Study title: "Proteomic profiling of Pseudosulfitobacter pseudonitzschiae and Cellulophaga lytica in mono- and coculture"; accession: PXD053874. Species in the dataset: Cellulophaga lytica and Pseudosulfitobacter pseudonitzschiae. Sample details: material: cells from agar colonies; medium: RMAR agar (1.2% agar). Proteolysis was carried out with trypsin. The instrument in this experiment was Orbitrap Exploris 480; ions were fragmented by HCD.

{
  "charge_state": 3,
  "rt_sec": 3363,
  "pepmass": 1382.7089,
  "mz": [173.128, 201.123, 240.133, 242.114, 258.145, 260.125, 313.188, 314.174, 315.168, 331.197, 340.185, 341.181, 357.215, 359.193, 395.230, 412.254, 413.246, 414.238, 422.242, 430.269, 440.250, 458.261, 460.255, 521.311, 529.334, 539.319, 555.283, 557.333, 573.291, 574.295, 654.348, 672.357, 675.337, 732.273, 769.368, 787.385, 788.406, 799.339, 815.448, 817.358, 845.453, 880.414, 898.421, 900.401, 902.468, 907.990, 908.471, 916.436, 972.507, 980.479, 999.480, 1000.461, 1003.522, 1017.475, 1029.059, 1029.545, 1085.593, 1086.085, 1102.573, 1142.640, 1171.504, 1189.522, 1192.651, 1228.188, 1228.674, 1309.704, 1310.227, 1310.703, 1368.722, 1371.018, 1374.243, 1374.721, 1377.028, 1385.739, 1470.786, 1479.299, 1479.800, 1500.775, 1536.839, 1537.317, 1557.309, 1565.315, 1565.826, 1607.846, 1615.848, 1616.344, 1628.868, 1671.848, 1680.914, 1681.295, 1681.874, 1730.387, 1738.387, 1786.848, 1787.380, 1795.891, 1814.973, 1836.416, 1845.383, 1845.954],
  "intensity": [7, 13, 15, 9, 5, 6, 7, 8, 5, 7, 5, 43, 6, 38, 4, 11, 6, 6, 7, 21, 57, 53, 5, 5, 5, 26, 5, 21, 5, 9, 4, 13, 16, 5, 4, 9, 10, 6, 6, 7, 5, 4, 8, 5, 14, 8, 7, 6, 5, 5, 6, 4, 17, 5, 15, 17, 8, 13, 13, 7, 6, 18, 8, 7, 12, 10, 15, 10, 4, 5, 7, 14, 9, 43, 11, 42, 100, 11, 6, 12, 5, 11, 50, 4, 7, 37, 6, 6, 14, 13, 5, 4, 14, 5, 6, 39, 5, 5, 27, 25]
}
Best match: VTGTVVDDETGDPLEYATLILESVKDPSVVTGGITNQQGK (confidence 0.99)
Modified residues: none; Chemical formula: C179H293N45O67; Calculated monoisotopic mass: 4145.0903 Da; Error: +3.5 ppm; Bond coverage: 29 of 39; Observed mass: 4145.105 Da; Residues the ladder does not order: V1-T2, P13-L14, T18-L19, S23-V24, P27-V29, G33-I34, Q37-K40
Peak assignments: y28^2 M+1 1479.800; b5-H2O 440.250; b5 458.261; b4-H2O 341.181; y14 1385.739; y28^2 1479.299; b4 359.193; b6-H2O 539.319; a5 430.269; b6 557.333; b12 1189.522; y10 1003.522; y6 675.337; b3-H2O 240.133; y20^2 1029.059; y9 902.468; b7 672.357; y11 1102.573; b2 201.123; y30^2 1565.315; y15 1500.775; y28-NH3^2 1470.786; y25^2 1309.704; b8 787.385; y5 574.295; precursor-NH3^3 1377.028; int TGT-H2O 242.114; y23^2 1192.651; y18^2 907.990; int VVD 314.174; b9-H2O 898.421; y21^2 1085.593; y24^2 1228.188; y26^2 1374.243; a4 331.197; a2 173.128; y31^2 1615.848; int GTVV 357.215; b12-H2O 1171.504; y16 1628.868; int TGT 260.125; y32-NH3^2 1671.848; b10-H2O 999.480; y29^2 1536.839; b9 916.436; b10 1017.475; int PLE 340.185; y3-NH3 315.168; y4 460.255; b3 258.145; y8 845.453; y18 1814.973; y34-NH3^2 1786.848; y19^2 972.507; a6 529.334; y35-NH3^2 1836.416; b8-H2O 769.368; b7-H2O 654.348; y14-NH3 1368.722